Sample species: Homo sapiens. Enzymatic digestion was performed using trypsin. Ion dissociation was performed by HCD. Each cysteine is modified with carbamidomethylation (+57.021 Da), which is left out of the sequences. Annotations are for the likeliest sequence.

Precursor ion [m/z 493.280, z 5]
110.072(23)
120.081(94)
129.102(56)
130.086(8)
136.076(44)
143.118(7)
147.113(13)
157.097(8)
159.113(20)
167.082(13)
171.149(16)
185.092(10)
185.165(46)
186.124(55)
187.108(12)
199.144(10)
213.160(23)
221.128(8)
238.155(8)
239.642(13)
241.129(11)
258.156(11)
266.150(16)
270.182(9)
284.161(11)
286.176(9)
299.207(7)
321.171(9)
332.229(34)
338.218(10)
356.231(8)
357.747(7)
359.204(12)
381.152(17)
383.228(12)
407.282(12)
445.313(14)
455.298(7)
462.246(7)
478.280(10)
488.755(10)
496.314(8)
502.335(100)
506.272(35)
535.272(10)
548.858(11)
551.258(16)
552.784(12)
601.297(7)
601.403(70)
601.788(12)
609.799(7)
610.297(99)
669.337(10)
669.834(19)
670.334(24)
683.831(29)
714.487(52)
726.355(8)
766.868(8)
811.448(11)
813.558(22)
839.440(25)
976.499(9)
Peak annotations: imm H (110.072), imm F (120.081), y1-H2O (129.102), y1-NH3 (130.086), imm Y (136.076), y1 (147.113), internal-VG (157.097), internal-SV-CO (159.113), internal-PS-H2O (167.082), internal-VV-CO (171.149), internal-PS (185.092), internal-VL-CO (185.165), internal-GK (186.124), internal-SV (187.108), internal-VV (199.144), internal-VL (213.160), b2-NH3 (241.129), b2 (258.156), internal-PSV-H2O (266.150), internal-LVG (270.182), internal-PSV (284.161), internal-SVV (286.176), internal-LGK (299.207), y3 (332.229), internal-GLGK (356.231), y7++ (357.747), b3 (359.204), internal-HQD (381.152), internal-PSVV (383.228), y8++ (407.282), y4 (445.313), a4 (478.280), b8++ (488.755), internal-PSVVL (496.314), y5 (502.335), b4 (506.272), y11++ (548.858), b9++ (552.784), b10-H2O++ (601.297), y6 (601.403), b10-NH3++ (601.788), b10++ (610.297), b5 (669.337), b11++ (683.831), y7 (714.487), b6 (726.355), b13-H2O++ (766.868), a7 (811.448), y8 (813.558), b7 (839.440), b8 (976.499)
Rank 1: TRTFYGLHQDFPSVVLVGLGKK - 0.90
Chemical formula: C115H180N30O30; Calculated mass: 2461.3482 Da; Matched intensity: 89%; Protein: Cytosol aminopeptidase (LAP3, P28838)